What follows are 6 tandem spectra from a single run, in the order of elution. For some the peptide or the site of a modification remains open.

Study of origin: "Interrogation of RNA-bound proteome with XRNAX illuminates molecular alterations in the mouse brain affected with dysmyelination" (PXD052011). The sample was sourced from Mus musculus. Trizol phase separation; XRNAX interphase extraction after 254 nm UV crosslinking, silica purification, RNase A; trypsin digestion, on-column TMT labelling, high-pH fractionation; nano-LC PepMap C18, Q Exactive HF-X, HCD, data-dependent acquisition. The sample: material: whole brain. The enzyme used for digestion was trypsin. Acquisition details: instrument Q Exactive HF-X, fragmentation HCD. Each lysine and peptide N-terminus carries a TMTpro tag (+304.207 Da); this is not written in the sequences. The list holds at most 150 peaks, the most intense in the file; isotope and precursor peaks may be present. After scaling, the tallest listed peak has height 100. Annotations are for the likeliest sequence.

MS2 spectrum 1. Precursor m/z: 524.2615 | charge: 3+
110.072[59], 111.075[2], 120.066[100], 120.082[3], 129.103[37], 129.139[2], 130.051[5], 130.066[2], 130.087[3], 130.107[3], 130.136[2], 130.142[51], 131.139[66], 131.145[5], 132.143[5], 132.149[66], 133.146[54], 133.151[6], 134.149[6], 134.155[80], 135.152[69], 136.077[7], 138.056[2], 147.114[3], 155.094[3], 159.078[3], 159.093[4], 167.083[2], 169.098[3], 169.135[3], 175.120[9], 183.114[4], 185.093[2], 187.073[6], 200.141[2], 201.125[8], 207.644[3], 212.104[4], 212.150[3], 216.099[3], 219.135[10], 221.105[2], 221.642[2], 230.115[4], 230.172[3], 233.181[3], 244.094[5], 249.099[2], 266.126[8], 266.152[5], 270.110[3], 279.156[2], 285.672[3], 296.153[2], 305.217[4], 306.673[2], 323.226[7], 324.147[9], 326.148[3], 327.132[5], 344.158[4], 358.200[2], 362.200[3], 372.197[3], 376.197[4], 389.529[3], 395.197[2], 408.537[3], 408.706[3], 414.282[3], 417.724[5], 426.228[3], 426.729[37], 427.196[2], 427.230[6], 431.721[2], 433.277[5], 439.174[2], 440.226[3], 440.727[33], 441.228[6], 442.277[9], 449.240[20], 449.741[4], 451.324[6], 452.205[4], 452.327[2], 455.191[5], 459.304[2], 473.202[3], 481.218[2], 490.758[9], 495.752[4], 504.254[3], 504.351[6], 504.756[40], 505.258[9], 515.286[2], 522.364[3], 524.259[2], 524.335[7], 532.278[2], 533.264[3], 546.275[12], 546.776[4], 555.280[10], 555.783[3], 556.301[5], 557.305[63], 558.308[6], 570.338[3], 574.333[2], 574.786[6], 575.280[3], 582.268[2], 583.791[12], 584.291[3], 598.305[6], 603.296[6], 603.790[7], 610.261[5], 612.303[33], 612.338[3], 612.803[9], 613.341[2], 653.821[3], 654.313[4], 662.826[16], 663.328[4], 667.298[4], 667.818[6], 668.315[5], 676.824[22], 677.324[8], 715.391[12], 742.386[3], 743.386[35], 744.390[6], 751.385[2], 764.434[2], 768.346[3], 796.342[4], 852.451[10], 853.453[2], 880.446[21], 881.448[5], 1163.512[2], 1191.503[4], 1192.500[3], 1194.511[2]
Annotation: 110.072 = immonium H, 111.075 = immonium H 13C, 120.066 = y1, 129.139 = reporter ion, 130.136 = reporter ion, 130.142 = reporter ion, 131.139 = reporter ion, 131.145 = reporter ion, 132.143 = reporter ion, 132.149 = reporter ion, 133.146 = reporter ion, 133.151 = reporter ion, 134.149 = reporter ion, 134.155 = reporter ion, 135.152 = reporter ion, 159.078 = internal-TG, 159.093 = immonium W, 187.073 = internal-GE, 201.125 = y2-H2O, 212.104 = internal-QT-H2O, 216.099 = internal-TGG, 219.135 = y2, 221.642 = b1²⁺, 230.115 = internal-QT, 244.094 = internal-GGE, 266.126 = internal-HQ, 279.156 = b2²⁺, 296.153 = internal-WH-CO, 305.217 = tag ion, 324.147 = internal-WH, 344.158 = internal-QTGG, 372.197 = b3²⁺, 414.282 = a1, 431.721 = b4-H2O²⁺, 439.174 = internal-DWH, 440.727 = b4²⁺, 441.228 = b4²⁺ 13C, 442.277 = b1, 452.205 = internal-WHQ, 495.752 = b5-H2O²⁺, 504.756 = b5²⁺, 505.258 = b5²⁺ 13C, 524.259 = parent³⁺, 546.275 = b6-H2O²⁺, 546.776 = b6-H2O²⁺ 13C, 555.280 = b6²⁺, 555.783 = b6²⁺ 13C, 557.305 = b2, 558.308 = b2 13C, 574.786 = b7-H2O²⁺, 575.280 = b7-NH3²⁺, 583.791 = b7²⁺, 584.291 = b7²⁺ 13C, 603.296 = b8-H2O²⁺, 603.790 = b8-NH3²⁺, 612.303 = b8²⁺, 612.803 = b8²⁺ 13C, 667.818 = b9-H2O²⁺, 668.315 = b9-H2O²⁺ 13C, 676.824 = b9²⁺, 677.324 = b9²⁺ 13C, 715.391 = a3, 743.386 = b3, 744.390 = b3 13C, 852.451 = a4, 853.453 = a4 13C, 880.446 = b4, 881.448 = b4 13C
Best match: HDWHQTGGEVT (secure, 99%)
Elemental formula: C62[13C]7H100N18[15N]2O22
Precursor error: +8.3 ppm
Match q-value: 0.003
Taxon: Mus musculus
Specificity: one end was not made by the enzyme

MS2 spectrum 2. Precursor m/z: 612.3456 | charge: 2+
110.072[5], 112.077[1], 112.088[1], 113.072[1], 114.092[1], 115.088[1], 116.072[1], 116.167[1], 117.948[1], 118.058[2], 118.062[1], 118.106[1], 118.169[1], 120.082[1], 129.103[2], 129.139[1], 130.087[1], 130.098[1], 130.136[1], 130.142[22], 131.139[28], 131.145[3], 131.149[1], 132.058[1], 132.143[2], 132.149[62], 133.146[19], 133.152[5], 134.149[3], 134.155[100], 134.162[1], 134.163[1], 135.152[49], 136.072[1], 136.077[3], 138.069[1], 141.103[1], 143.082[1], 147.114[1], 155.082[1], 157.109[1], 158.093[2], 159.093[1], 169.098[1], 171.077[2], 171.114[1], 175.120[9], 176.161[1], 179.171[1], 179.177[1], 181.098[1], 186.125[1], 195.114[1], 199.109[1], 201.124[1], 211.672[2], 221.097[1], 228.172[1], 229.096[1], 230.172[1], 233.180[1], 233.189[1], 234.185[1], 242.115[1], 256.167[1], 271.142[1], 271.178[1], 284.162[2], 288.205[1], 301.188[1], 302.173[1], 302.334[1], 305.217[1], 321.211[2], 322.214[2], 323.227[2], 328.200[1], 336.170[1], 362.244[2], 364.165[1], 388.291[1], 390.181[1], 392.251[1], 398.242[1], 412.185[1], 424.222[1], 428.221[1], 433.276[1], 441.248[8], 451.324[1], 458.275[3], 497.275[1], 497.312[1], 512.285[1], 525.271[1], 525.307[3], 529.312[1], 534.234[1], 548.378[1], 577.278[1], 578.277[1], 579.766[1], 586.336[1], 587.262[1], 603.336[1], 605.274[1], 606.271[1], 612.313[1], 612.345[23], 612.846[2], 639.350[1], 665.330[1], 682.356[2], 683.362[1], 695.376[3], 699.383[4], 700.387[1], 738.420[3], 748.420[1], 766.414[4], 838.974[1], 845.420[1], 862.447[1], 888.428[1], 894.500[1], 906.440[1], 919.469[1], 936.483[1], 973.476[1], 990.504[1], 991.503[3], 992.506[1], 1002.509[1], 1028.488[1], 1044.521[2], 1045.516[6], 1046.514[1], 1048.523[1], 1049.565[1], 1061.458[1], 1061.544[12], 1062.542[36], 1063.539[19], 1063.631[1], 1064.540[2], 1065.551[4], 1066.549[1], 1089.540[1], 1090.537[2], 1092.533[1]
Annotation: 112.088 = immonium R-NH3, 129.139 = reporter ion, 130.136 = reporter ion, 130.142 = reporter ion, 131.139 = reporter ion, 131.145 = reporter ion, 131.149 = reporter ion, 132.143 = reporter ion, 132.149 = reporter ion, 133.146 = reporter ion, 133.152 = reporter ion, 134.149 = reporter ion, 134.155 = reporter ion, 135.152 = reporter ion, 136.077 = immonium Y, 157.109 = y1-H2O, 158.093 = y1-NH3, 175.120 = y1, 242.115 = internal-P[Oxidation]GA, 271.178 = y2-NH3, 284.162 = internal-P[Oxidation]GL, 288.205 = y2, 305.217 = tag ion, 328.200 = y3-NH3, 412.185 = internal-P[Oxidation]GAP[Oxidation]G, 441.248 = y4-NH3, 458.275 = y4, 497.312 = a2, 512.285 = y5-NH3, 525.271 = internal-P[Oxidation]GAP[Oxidation]GL, 525.307 = b2, 529.312 = y5, 586.336 = y6, 603.336 = parent-H2O²⁺, 612.345 = parent²⁺, 612.846 = parent²⁺ 13C, 682.356 = y7-NH3, 683.362 = y7-NH3 13C, 695.376 = b4, 699.383 = y7, 700.387 = y7 13C, 738.420 = a5, 766.414 = b5, 845.420 = y8-NH3, 862.447 = y8, 936.483 = b7, 1049.565 = b8
Best match: GYP[Oxidation]GAP[Oxidation]GLR (favoured, 75%)

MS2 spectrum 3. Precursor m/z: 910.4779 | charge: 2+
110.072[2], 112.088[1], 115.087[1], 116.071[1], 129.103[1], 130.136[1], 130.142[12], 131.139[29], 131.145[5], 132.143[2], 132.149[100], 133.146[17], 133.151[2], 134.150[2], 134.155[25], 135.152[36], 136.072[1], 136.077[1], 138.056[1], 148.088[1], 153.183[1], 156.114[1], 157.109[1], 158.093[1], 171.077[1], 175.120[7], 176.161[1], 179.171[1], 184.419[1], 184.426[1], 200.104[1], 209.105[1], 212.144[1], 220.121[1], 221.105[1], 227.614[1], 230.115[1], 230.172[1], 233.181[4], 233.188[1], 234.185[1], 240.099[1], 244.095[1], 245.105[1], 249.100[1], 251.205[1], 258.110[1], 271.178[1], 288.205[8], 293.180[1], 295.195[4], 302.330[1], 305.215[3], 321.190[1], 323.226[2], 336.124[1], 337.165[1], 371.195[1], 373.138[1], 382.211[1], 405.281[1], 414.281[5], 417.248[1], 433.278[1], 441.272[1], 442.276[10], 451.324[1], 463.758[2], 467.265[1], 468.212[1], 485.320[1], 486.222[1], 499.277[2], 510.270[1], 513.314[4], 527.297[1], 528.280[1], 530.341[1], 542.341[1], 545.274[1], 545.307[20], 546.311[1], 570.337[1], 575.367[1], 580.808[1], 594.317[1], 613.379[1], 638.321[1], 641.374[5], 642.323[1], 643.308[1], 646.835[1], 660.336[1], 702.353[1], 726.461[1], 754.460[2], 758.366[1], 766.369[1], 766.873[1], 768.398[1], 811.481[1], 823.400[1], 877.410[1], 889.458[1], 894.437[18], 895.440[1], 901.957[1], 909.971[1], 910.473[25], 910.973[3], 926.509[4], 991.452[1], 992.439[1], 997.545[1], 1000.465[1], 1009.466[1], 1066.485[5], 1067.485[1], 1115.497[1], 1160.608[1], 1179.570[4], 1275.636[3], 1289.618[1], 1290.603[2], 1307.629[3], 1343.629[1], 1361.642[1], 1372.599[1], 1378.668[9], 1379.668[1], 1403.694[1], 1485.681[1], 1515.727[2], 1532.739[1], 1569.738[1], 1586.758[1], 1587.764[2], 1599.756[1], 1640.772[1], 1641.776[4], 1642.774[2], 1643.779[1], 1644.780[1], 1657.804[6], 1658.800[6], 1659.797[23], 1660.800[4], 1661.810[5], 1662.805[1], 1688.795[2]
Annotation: 110.072 = immonium H, 112.088 = immonium R-NH3, 130.136 = reporter ion, 130.142 = reporter ion, 131.139 = reporter ion, 131.145 = reporter ion, 132.143 = reporter ion, 132.149 = reporter ion, 133.146 = reporter ion, 133.151 = reporter ion, 134.150 = reporter ion, 134.155 = reporter ion, 135.152 = reporter ion, 136.077 = immonium Y, 157.109 = y1-H2O, 158.093 = y1-NH3, 175.120 = y1, 200.104 = internal-AQ, 230.115 = internal-QE-CO, 240.099 = internal-QE-H2O, 244.095 = internal-DQ, 258.110 = internal-QE, 271.178 = y2-NH3, 288.205 = y2, 305.215 = tag ion, 371.195 = internal-QEI, 373.138 = internal-DQE, 414.281 = a1, 417.248 = y3, 442.276 = b1, 463.758 = b6²⁺, 485.320 = a2, 486.222 = internal-DQEI, 499.277 = b7²⁺, 513.314 = b2, 527.297 = y4-H2O, 528.280 = y4-NH3, 545.307 = y4, 546.311 = y4 13C, 580.808 = b8²⁺, 613.379 = a3, 638.321 = b9²⁺, 641.374 = b3, 642.323 = y5-H2O, 643.308 = y5-NH3, 660.336 = y5, 702.353 = b10²⁺, 726.461 = a4, 754.460 = b4, 758.366 = b11-NH3²⁺, 766.873 = b11²⁺, 811.481 = b5, 823.400 = y6, 877.410 = y7-NH3, 894.437 = y7, 895.440 = y7 13C, 901.957 = parent-NH3²⁺, 910.473 = parent²⁺, 910.973 = parent²⁺ 13C, 926.509 = b6, 991.452 = y8-H2O, 992.439 = y8-NH3, 997.545 = b7, 1009.466 = y8, 1066.485 = y9, 1067.485 = y9 13C, 1160.608 = b8, 1179.570 = y10, 1275.636 = b9, 1289.618 = y11-H2O, 1290.603 = y11-NH3, 1307.629 = y11, 1361.642 = y12-NH3, 1378.668 = y12, 1379.668 = y12 13C, 1403.694 = b10, 1532.739 = b11
Best match: HAQLGDAYDQEIR (secure, 99%)
Elemental formula: C72[13C]7H123N21[15N]2O26
Precursor error: +12.5 ppm
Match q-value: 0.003
Taxon: Mus musculus
Specificity: one end was not made by the enzyme

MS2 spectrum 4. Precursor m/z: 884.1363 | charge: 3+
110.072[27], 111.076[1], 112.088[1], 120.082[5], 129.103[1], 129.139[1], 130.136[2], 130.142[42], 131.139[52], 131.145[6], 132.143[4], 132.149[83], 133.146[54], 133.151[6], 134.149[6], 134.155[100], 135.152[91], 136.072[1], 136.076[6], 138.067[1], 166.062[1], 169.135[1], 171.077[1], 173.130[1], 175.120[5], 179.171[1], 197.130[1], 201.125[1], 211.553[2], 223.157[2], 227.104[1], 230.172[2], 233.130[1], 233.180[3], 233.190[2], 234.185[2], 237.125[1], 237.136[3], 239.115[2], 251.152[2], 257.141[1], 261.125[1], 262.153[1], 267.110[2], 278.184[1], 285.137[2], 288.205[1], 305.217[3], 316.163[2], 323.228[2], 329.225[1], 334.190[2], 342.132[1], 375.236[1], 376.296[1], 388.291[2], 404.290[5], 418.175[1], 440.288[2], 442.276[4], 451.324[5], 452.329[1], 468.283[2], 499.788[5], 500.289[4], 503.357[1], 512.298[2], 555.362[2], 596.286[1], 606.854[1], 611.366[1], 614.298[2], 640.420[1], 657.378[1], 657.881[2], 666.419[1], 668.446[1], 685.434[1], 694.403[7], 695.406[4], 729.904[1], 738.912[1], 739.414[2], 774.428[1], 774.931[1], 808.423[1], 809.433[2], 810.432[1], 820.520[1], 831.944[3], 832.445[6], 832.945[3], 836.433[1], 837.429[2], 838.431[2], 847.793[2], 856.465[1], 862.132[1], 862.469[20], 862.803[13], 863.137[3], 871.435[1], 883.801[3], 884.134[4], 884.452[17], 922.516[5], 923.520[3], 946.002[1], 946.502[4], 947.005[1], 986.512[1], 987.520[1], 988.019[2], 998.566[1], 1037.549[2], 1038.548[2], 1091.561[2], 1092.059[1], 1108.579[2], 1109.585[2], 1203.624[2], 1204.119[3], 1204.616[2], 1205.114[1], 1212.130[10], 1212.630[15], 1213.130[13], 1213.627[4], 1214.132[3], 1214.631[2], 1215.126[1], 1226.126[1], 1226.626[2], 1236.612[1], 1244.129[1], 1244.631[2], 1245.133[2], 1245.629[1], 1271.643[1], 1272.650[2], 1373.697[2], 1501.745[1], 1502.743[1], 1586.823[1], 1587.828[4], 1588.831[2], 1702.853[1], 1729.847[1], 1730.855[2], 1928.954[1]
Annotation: 110.072 = immonium H, 111.076 = immonium H 13C, 112.088 = immonium R-NH3, 129.139 = reporter ion, 130.136 = reporter ion, 130.142 = reporter ion, 131.139 = reporter ion, 131.145 = reporter ion, 132.143 = reporter ion, 132.149 = reporter ion, 133.146 = reporter ion, 133.151 = reporter ion, 134.149 = reporter ion, 134.155 = reporter ion, 135.152 = reporter ion, 136.076 = immonium Y, 175.120 = y1, 262.153 = y2, 305.217 = tag ion, 329.225 = b3²⁺, 342.132 = internal-PED, 375.236 = y3, 376.296 = a1, 404.290 = b1, 442.276 = b5²⁺, 499.788 = b6²⁺, 500.289 = b6²⁺ 13C, 512.298 = y4, 606.854 = b8²⁺, 611.366 = y5, 640.420 = b3-NH3, 657.378 = b9²⁺, 657.881 = b9²⁺ 13C, 694.403 = y6-CH4SO, 695.406 = y6-CH4SO 13C, 729.904 = b10-H2O²⁺, 738.912 = b10²⁺, 739.414 = b10²⁺ 13C, 774.428 = b11²⁺, 774.931 = b11²⁺ 13C, 809.433 = y7-CH4SO, 810.432 = y7-CH4SO 13C, 831.944 = b12²⁺, 832.445 = b12²⁺ 13C, 832.945 = b12²⁺ 13C2, 862.132 = parent-CH4SO³⁺, 862.469 = parent-CH4SO³⁺ 13C, 862.803 = parent-CH4SO³⁺ 13C2, 863.137 = parent-CH4SO³⁺ 13C3, 922.516 = y8-CH4SO, 923.520 = y8-CH4SO 13C, 946.002 = b14²⁺, 946.502 = b14²⁺ 13C, 947.005 = b14²⁺ 13C2, 986.512 = y8, 987.520 = y8 13C, 998.566 = b6, 1037.549 = y9-CH4SO, 1038.548 = y9-CH4SO 13C, 1108.579 = y10-CH4SO, 1109.585 = y10-CH4SO 13C, 1271.643 = y11-CH4SO, 1272.650 = y11-CH4SO 13C, 1586.823 = y14-CH4SO, 1587.828 = y14-CH4SO 13C, 1588.831 = y14-CH4SO 13C2
Best match: VPRPEDTLTYADLDM[Oxidation]VHLSR picked at isotope +2 (secure, 99%)
Elemental formula: C109[13C]7H187N29[15N]2O37S
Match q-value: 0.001

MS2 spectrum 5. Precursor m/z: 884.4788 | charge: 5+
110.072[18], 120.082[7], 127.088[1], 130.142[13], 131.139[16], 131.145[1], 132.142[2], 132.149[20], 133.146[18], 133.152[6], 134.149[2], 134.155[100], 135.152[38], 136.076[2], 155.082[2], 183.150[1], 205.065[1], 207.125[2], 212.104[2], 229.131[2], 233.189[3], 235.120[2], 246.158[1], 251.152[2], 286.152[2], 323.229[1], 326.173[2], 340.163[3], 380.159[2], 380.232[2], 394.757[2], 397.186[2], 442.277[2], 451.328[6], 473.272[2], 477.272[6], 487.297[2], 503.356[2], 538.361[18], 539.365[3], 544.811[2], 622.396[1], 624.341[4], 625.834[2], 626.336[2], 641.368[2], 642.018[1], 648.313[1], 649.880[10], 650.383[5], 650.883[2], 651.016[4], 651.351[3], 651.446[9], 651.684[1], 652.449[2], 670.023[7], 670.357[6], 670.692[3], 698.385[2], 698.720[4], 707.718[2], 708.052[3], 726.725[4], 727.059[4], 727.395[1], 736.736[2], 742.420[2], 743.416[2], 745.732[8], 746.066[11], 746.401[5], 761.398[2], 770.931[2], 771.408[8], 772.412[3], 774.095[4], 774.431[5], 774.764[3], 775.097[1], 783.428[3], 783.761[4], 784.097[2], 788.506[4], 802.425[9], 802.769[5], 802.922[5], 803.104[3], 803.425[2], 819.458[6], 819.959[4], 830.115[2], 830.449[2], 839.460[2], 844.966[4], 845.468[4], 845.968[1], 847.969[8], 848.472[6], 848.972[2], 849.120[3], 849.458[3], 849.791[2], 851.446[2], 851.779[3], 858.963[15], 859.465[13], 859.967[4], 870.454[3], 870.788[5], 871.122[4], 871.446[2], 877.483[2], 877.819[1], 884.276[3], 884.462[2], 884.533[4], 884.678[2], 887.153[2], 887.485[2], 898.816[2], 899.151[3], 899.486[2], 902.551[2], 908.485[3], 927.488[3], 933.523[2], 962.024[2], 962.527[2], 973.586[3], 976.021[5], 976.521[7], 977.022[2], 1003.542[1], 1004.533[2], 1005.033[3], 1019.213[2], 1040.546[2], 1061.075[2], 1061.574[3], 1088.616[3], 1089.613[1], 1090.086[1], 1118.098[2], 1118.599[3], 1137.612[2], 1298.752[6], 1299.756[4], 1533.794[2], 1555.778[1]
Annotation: 110.072 = immonium H, 120.082 = immonium F, 127.088 = internal-GP-CO, 130.142 = reporter ion, 131.139 = reporter ion, 131.145 = reporter ion, 132.142 = reporter ion, 132.149 = reporter ion, 133.146 = reporter ion, 133.152 = reporter ion, 134.149 = reporter ion, 134.155 = reporter ion, 135.152 = reporter ion, 155.082 = internal-GP, 205.065 = internal-GM[Oxidation], 207.125 = internal-PH-CO, 212.104 = internal-GPG, 235.120 = internal-PH, 251.152 = internal-HL, 286.152 = internal-ER, 326.173 = internal-PID, 340.163 = internal-PGGQ, 394.757 = y4²⁺, 451.328 = y1, 477.272 = b2, 487.297 = y6²⁺, 538.361 = y2, 539.365 = y2 13C, 544.811 = y7²⁺, 624.341 = b3, 625.834 = b8²⁺, 626.336 = b8²⁺ 13C, 641.368 = y9-NH3²⁺, 648.313 = internal-PIDANH, 649.880 = y9²⁺, 650.383 = y9²⁺ 13C, 650.883 = y9²⁺ 13C2, 651.016 = b14³⁺, 651.351 = b14³⁺ 13C, 651.446 = y3, 651.684 = b14³⁺ 13C2, 652.449 = y3 13C, 670.023 = b15³⁺, 670.357 = b15³⁺ 13C, 670.692 = b15³⁺ 13C2, 707.718 = b16³⁺, 708.052 = b16³⁺ 13C, 726.725 = b17³⁺, 727.059 = b17³⁺ 13C, 727.395 = b17³⁺ 13C2, 742.420 = y11²⁺, 743.416 = a4, 745.732 = b18³⁺, 746.066 = b18³⁺ 13C, 746.401 = b18³⁺ 13C2, 770.931 = y12²⁺, 771.408 = b4, 772.412 = b4 13C, 783.428 = b19³⁺, 783.761 = b19³⁺ 13C, 784.097 = b19³⁺ 13C2, 788.506 = y4, 802.425 = b11²⁺, 802.922 = b11²⁺ 13C, 803.425 = b11²⁺ 13C2, 819.458 = y13²⁺, 819.959 = y13²⁺ 13C, 839.460 = y14-NH3²⁺, 847.969 = y14²⁺, 848.472 = y14²⁺ 13C, 848.972 = y14²⁺ 13C2, 851.446 = b21³⁺, 851.779 = b21³⁺ 13C, 858.963 = b12²⁺, 859.465 = b12²⁺ 13C, 859.967 = b12²⁺ 13C2, 870.454 = b22³⁺, 870.788 = b22³⁺ 13C, 871.122 = b22³⁺ 13C2, 902.551 = y5, 973.586 = y6, 976.021 = b14²⁺, 976.521 = b14²⁺ 13C, 977.022 = b14²⁺ 13C2, 1004.533 = b15²⁺, 1005.033 = b15²⁺ 13C, 1061.075 = b16²⁺, 1061.574 = b16²⁺ 13C, 1088.616 = y7, 1089.613 = y7 13C, 1118.098 = b18²⁺, 1118.599 = b18²⁺ 13C, 1298.752 = y9, 1299.756 = y9 13C
Best match: GDFFPPERPQQLPHGLGGIGM[Oxidation]GLGPGGQPIDANHLSK picked at isotope +2 (probable, 90%); or GDFFPPERPQQLPHGLGGIGMGLGP[Oxidation]GGQPIDANHLSK picked at isotope +2 (outside chance, 5%)
These differ only in where the modification sits.
Elemental formula: C185[13C]14H309N51[15N]4O56S
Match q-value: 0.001
Taxon: Mus musculus

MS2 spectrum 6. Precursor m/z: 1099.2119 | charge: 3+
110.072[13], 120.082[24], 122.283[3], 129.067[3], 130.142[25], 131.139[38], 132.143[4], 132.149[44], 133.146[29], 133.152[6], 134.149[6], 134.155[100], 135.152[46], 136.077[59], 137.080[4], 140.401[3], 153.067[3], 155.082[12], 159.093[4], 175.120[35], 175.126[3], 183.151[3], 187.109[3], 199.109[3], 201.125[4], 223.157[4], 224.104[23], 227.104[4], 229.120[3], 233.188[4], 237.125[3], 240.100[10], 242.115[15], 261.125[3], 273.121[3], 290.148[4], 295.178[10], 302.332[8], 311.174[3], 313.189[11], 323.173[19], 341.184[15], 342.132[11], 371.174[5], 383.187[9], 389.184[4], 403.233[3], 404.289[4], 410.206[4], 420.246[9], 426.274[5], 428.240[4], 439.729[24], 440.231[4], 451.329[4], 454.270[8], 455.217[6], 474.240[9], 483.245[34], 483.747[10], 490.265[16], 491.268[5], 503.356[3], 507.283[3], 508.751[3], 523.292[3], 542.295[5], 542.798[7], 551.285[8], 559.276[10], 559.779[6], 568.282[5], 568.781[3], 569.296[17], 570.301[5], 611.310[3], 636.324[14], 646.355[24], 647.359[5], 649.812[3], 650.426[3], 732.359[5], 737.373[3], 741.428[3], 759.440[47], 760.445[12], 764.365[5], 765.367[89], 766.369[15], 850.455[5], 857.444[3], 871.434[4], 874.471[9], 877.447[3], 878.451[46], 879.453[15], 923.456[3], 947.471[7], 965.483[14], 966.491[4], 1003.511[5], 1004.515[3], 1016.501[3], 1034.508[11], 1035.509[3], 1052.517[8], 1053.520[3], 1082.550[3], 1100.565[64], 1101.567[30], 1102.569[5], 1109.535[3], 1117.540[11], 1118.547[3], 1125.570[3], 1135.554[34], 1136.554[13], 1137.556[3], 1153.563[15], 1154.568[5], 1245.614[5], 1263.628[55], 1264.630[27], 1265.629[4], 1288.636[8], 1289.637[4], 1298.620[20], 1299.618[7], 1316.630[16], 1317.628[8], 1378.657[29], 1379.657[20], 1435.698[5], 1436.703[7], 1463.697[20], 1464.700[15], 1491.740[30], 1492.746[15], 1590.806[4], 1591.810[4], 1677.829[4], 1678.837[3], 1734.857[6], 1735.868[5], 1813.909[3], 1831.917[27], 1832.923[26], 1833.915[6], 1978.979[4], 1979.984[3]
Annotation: 120.082 = immonium F, 130.142 = reporter ion, 131.139 = reporter ion, 132.143 = reporter ion, 132.149 = reporter ion, 133.146 = reporter ion, 133.152 = reporter ion, 134.149 = reporter ion, 134.155 = reporter ion, 135.152 = reporter ion, 136.077 = immonium Y, 137.080 = immonium Y 13C, 155.082 = internal-PG, 175.120 = y1, 187.109 = internal-SV, 199.109 = internal-PE-CO, 201.125 = internal-IS, 224.104 = internal-PGS-H2O, 227.104 = internal-PE, 229.120 = internal-ID, 237.125 = y4-NH3²⁺, 242.115 = internal-PGS, 261.125 = internal-YP, 273.121 = y2-NH3, 290.148 = y2, 341.184 = internal-PGSV, 342.132 = internal-PED, 389.184 = internal-FPGS, 403.233 = y3, 420.246 = b1, 454.270 = internal-PGSVI, 455.217 = internal-PEDI, 490.265 = y4, 491.268 = y4 13C, 507.283 = b2, 569.296 = internal-PGSVID, 570.301 = internal-PGSVID 13C, 611.310 = internal-PEDIGV, 636.324 = b3, 646.355 = y6, 647.359 = y6 13C, 737.373 = y13-H2O²⁺, 741.428 = y7-H2O, 759.440 = y7, 760.445 = y7 13C, 765.367 = b4, 766.369 = b4 13C, 850.455 = a5, 857.444 = y8-NH3, 874.471 = y8, 878.451 = b5, 879.453 = b5 13C, 947.471 = b6-H2O, 965.483 = b6, 966.491 = b6 13C, 1003.511 = y9, 1004.515 = y9 13C, 1034.508 = b7-H2O, 1035.509 = b7-H2O 13C, 1052.517 = b7, 1053.520 = b7 13C, 1082.550 = y10-H2O, 1125.570 = a8, 1135.554 = b8-H2O, 1136.554 = b8-H2O 13C, 1137.556 = b8-H2O 13C2, 1153.563 = b8, 1154.568 = b8 13C, 1245.614 = y11-H2O, 1263.628 = y11, 1264.630 = y11 13C, 1265.629 = y11 13C2, 1288.636 = a9, 1289.637 = a9 13C, 1298.620 = b9-H2O, 1299.618 = b9-H2O 13C, 1316.630 = b9, 1317.628 = b9 13C, 1378.657 = y12, 1379.657 = y12 13C, 1435.698 = a10, 1436.703 = a10 13C, 1463.697 = b10, 1464.700 = b10 13C, 1491.740 = y13, 1492.746 = y13 13C, 1590.806 = y14, 1591.810 = y14 13C, 1677.829 = y15, 1678.837 = y15 13C, 1734.857 = y16, 1735.868 = y16 13C, 1813.909 = y17-H2O, 1831.917 = y17, 1832.923 = y17 13C, 1833.915 = y17 13C2, 1978.979 = y18, 1979.984 = y18 13C
Best match: DSEEISSTYFPGSVIDYPEDIGVSLDR picked at isotope +1 (secure, 99%)
Elemental formula: C139[13C]7H221N31[15N]2O53
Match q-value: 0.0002
Taxon: Mus musculus